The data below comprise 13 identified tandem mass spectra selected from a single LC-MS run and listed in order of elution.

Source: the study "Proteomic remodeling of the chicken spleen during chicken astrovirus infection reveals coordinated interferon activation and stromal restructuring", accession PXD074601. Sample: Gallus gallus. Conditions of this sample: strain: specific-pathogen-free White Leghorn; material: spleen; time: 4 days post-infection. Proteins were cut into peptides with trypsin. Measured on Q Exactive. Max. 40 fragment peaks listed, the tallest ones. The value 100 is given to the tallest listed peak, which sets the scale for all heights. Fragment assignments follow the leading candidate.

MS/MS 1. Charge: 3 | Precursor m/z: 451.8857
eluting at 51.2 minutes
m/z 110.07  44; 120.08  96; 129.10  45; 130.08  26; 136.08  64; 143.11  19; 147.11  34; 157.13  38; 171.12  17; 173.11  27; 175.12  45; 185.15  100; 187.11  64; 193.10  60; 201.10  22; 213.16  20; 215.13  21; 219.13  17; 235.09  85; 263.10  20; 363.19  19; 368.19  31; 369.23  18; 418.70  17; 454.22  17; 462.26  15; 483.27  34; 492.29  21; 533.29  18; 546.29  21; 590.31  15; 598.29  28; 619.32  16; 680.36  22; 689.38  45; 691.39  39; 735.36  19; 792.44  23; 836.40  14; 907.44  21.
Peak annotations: 175.12 y1, 483.27 y4, 598.29 y5, 735.36 y6, 836.40 y7, 418.70 y7^2, 907.44 y8, 454.22 y8^2, 546.29 y10^2, 235.09 a2, 110.07 imm(H)
Call: C[Methylthio]LALATHDNPPR
Estimated probability: 99%

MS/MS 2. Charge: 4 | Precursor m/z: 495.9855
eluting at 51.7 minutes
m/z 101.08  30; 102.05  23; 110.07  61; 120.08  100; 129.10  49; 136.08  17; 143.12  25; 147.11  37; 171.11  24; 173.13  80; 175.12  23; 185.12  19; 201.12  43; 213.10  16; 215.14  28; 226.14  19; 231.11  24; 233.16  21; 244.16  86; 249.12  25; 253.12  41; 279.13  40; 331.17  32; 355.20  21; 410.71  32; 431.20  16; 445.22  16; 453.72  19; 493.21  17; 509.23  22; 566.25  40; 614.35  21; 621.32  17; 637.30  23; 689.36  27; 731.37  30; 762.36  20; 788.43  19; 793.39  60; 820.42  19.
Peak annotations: 147.11 y1, 244.16 y2, 621.32 y5, 453.72 b7^2, 355.20 y3-H2O, 637.30 b5-H2O, 509.23 b8-NH3^2, 566.25 b9-NH3^2, 102.05 imm(E), 110.07 imm(H), 120.08 imm(F)
Call: QFEHLNHQNPDTFEPK
Estimated probability: 90%

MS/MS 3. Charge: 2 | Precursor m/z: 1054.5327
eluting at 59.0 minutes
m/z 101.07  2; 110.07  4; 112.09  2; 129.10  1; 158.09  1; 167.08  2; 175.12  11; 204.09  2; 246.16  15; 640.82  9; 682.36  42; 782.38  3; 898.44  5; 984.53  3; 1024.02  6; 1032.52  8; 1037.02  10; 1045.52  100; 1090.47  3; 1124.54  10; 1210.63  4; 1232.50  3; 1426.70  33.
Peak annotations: 175.12 y1, 246.16 y2, 682.36 y6, 898.44 y8, 1124.54 y10, 640.82 y11^2, 984.53 b8, 1210.63 b10, 1426.70 b12, 782.38 b13^2, 158.09 y1-NH3, 101.07 a1, 1045.52 parent-H2O^2, 110.07 imm(H), 112.09 imm(R-NH3)
Call: QMQVVLERPETDHVAEAR
Estimated probability: 90%

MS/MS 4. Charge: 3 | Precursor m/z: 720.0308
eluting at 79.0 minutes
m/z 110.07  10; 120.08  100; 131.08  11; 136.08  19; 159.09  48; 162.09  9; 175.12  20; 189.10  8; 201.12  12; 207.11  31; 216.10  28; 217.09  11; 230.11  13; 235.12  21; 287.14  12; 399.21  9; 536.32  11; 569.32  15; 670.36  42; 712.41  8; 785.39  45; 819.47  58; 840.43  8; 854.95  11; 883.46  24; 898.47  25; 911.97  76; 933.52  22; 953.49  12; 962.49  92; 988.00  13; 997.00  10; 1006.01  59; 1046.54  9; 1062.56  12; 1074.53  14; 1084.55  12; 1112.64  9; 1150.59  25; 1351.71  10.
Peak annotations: 175.12 y1, 399.21 y3, 569.32 y5, 670.36 y6, 785.39 y7, 898.47 y8, 1084.55 y9, 1351.71 y12, 854.95 y15^2, 883.46 y16^2, 911.97 y17^2, 962.49 y18^2, 1006.01 y19^2, 1074.53 b11, 953.49 y18-H2O^2, 997.00 y19-H2O^2, 217.09 b2-H2O, 207.11 a2, 1046.54 a11, 216.10 int TGG, 110.07 imm(H), 120.08 imm(F)
Call: FSTGGSNRPAVWLDTGIHSR
Estimated probability: 99%

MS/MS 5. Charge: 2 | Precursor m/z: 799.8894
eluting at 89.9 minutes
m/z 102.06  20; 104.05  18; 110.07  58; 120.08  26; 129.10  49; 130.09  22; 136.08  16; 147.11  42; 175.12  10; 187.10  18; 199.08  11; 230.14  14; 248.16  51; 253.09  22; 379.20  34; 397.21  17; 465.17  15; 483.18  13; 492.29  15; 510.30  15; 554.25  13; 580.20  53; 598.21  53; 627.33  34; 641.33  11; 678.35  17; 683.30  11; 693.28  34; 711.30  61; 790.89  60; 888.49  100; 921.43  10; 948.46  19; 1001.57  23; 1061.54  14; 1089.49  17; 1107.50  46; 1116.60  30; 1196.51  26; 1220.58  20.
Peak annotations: 147.11 y1, 248.16 y2, 379.20 y3, 492.29 y4, 678.35 y6, 888.49 y8, 1001.57 y9, 1116.60 y10, 627.33 y11^2, 483.18 b4, 598.21 b5, 711.30 b6, 921.43 b8, 1107.50 b10, 554.25 b10^2, 1220.58 b11, 130.09 y1-NH3, 465.17 b4-H2O, 580.20 b5-H2O, 693.28 b6-H2O, 1089.49 b10-H2O, 102.06 a1, 683.30 a6, 790.89 parent-H2O^2, 253.09 int HD, 397.21 int PLGE, 641.33 int PLGEIM, 104.05 imm(M), 110.07 imm(H)
Call: ESEHDLPLGEIMTK
Estimated probability: 99%

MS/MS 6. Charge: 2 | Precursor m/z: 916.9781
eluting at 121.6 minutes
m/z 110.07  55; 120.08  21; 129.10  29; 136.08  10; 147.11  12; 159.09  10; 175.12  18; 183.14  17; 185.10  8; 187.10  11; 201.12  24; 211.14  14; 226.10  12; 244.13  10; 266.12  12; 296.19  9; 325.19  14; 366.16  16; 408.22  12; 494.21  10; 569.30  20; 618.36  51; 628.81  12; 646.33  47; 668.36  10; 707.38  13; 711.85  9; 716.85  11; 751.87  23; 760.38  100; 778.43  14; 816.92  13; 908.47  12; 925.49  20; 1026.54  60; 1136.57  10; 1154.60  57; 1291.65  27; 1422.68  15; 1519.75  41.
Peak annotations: 175.12 y1, 707.38 y6, 778.43 y7, 925.49 y8, 1026.54 y9, 1154.60 y10, 1291.65 y11, 646.33 y11^2, 1422.68 y12, 711.85 y12^2, 1519.75 y13, 760.38 y13^2, 816.92 y14^2, 201.12 b2, 908.47 b8, 1136.57 y10-H2O, 569.30 y10-NH3^2, 751.87 y13-NH3^2, 266.12 int HQ, 366.16 int PMH, 494.21 int PMHQ, 110.07 imm(H), 120.08 imm(F)
Call: ISIPMHQTFASALNFR
Estimated probability: 99%

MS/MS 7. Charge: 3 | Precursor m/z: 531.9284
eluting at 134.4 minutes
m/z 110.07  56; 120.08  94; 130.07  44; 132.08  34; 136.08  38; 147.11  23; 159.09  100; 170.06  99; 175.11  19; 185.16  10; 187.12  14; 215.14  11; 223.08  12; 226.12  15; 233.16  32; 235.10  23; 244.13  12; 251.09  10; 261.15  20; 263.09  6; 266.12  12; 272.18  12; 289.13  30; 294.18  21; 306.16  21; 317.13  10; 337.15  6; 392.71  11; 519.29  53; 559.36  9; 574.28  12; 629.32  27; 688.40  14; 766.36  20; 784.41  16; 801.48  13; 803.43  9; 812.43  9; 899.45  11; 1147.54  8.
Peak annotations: 147.11 y1, 294.18 y2, 519.29 y4, 784.41 y6, 392.71 y6^2, 1147.54 y9, 574.28 y9^2, 306.16 a2, 215.14 int LT, 226.12 int QP, 266.12 int HQ, 110.07 imm(H), 120.08 imm(F), 159.09 imm(W)
Call: WFLTC[Methylthio]LHQPQFK
Estimated probability: 90%

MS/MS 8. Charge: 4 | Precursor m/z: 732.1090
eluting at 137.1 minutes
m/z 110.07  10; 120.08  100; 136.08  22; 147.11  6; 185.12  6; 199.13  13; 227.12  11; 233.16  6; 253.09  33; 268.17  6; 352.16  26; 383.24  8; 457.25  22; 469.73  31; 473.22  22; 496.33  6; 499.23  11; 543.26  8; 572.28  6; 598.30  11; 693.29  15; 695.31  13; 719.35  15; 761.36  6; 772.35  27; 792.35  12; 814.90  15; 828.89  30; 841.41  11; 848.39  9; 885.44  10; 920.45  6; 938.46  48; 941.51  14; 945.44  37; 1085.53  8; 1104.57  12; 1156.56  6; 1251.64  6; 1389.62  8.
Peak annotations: 147.11 y1, 383.24 y3, 496.33 y4, 841.41 y7, 938.46 y8, 469.73 y8^2, 1085.53 y9, 543.26 y9^2, 1156.56 y10, 253.09 b2, 352.16 b3, 499.23 b4, 598.30 b5, 761.36 b6, 1389.62 b12, 695.31 b12^2, 772.35 b14^2, 828.89 b15^2, 885.44 b16^2, 920.45 y8-H2O, 1251.64 y11-H2O, 268.17 int PGL, 693.29 int PDDDLH, 110.07 imm(H), 120.08 imm(F), 136.08 imm(Y)
Call: DHVFVYFTDHGAPGLLAFPDDDLHVK
Estimated probability: 99%

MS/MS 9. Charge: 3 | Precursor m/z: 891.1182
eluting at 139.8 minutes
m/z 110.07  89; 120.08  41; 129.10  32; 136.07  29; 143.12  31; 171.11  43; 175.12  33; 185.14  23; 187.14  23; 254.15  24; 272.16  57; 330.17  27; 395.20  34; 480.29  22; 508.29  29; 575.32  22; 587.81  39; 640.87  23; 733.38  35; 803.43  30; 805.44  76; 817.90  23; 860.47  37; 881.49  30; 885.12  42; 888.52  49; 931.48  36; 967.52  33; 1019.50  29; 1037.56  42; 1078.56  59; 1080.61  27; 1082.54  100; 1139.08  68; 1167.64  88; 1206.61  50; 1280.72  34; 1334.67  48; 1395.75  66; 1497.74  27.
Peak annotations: 175.12 y1, 575.32 y5, 803.43 y7, 931.48 y8, 1078.56 y9, 1206.61 y10, 1334.67 y11, 1497.74 y12, 817.90 y13^2, 1082.54 y18^2, 1139.08 y19^2, 395.20 b4, 508.29 b5, 1037.56 b10, 587.81 b11^2, 733.38 b13^2, 143.12 a2, 480.29 a5, 885.12 parent-H2O^3, 330.17 int ESL, 110.07 imm(H), 120.08 imm(F)
Call: LGSHLSTLLDHYQQFQEVAESLR
Estimated probability: 99%

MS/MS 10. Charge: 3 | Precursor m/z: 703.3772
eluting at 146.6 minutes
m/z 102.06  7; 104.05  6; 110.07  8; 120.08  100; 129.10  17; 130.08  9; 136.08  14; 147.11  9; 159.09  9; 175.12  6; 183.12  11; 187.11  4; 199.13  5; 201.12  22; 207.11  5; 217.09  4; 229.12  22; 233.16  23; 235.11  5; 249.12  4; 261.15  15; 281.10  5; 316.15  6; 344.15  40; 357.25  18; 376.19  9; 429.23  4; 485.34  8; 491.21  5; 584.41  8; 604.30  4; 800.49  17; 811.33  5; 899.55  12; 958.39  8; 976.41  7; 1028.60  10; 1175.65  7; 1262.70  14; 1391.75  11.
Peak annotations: 147.11 y1, 357.25 y3, 485.34 y4, 584.41 y5, 800.49 y7, 899.55 y8, 1028.60 y9, 1262.70 y11, 1391.75 y12, 229.12 b2, 344.15 b3, 604.30 b5, 201.12 a2, 316.15 a3, 207.11 int SF-CO, 235.11 int SF, 376.19 int DLF, 491.21 int DDLF, 102.06 imm(E), 120.08 imm(F)
Call: LDDLFLESFEVTDVKPLK
Estimated probability: 99%

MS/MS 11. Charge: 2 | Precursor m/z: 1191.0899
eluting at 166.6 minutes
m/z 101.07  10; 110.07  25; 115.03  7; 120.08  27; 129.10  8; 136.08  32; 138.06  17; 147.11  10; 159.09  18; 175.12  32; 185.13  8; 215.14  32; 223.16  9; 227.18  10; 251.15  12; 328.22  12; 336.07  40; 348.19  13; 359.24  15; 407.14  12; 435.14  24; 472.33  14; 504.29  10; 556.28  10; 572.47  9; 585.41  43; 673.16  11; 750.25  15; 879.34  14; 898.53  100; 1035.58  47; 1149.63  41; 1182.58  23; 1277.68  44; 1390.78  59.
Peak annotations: 175.12 y1, 359.24 y3, 472.33 y4, 585.41 y5, 898.53 y8, 1035.58 y9, 1149.63 y10, 1277.68 y11, 1390.78 y12, 336.07 b3, 435.14 b4, 750.25 b6, 407.14 a4, 1182.58 parent-NH3^2, 185.13 int LA, 227.18 int IL, 101.07 imm(Q), 110.07 imm(H), 159.09 imm(W)
Call: AC[Methylthio]DVWEQILQNHPTDLLALR
Estimated probability: 99%

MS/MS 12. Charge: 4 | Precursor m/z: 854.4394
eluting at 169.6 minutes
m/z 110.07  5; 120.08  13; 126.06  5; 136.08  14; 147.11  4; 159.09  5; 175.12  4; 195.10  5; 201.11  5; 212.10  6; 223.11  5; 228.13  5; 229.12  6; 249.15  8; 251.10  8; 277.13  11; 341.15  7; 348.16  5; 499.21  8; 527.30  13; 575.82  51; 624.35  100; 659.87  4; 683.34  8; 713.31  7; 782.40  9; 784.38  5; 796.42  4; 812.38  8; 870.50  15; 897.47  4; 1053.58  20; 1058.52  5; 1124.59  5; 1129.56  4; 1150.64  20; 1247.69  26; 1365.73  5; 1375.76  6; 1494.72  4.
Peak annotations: 175.12 y1, 1053.58 y9, 527.30 y9^2, 1150.64 y10, 575.82 y10^2, 1247.69 y11, 624.35 y11^2, 659.87 y12^2, 1375.76 y13, 251.10 b2, 713.31 b6, 812.38 b7, 1494.72 b14, 223.11 a2, 784.38 a7, 228.13 int AVG, 229.12 int DI, 499.21 int PSQAD, 110.07 imm(H), 120.08 imm(F), 136.08 imm(Y)
Call: SYIEGYVPSQADIAVFEAVGAPPPAELFHALR
Estimated probability: 90%

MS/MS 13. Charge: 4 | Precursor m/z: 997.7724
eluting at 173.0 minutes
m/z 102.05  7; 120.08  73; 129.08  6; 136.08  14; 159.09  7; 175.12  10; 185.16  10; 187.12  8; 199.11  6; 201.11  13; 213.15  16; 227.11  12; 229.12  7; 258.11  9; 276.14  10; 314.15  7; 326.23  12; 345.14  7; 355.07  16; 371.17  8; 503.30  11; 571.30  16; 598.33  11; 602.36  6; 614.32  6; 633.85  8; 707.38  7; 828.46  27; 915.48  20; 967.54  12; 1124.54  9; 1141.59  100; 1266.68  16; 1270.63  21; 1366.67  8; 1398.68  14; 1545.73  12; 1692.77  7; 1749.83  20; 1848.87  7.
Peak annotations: 175.12 y1, 503.30 y4, 602.36 y5, 828.46 y7, 915.48 y8, 1141.59 y10, 571.30 y10^2, 1270.63 y11, 1398.68 y12, 1545.73 y13, 1749.83 y15, 967.54 b9, 1266.68 b12, 1124.54 y10-NH3, 185.16 a2, 229.12 int DI, 258.11 int QE, 345.14 int SGAE, 102.05 imm(E), 120.08 imm(F)
Call: LVLLNDIADVEAFISGAEVAVVGFFQEPESPEVSQLR
Estimated probability: 90%